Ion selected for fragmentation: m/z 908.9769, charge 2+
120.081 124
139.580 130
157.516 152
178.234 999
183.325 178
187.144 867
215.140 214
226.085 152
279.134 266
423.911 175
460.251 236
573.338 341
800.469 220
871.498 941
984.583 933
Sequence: TINDM[+15.9949]ELLAQVLQGQK 90%
Modified residues: oxidation on M5; Formula: C77H133N21O27S; Calculated mass: 1815.9400 Da; Matched intensity: 63%; From protein: Uncharacterized protein LOC113503520 (LOC113503520, A0A7E5WKN4); Protein positions: 231-246; Precursor neutral mass: 1815.939 Da
Identified fragments: y4 at 460.251; y5 at 573.338; y7 at 800.469; y8 at 871.498; y9 at 984.583; b2 at 215.140; a2 at 187.144

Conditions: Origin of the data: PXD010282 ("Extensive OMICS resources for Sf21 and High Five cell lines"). Species listed for the study: Spodoptera frugiperda and Trichoplusia ni. Sample details: strain: High Five; material: cells; extract: tryptic peptides, high pH reversed-phase prefractionated; method: MaxQuant Andromeda peak list, HCD FTMS. Digested with trypsin. Charge deconvolution was applied to those fragments whose charge was readable.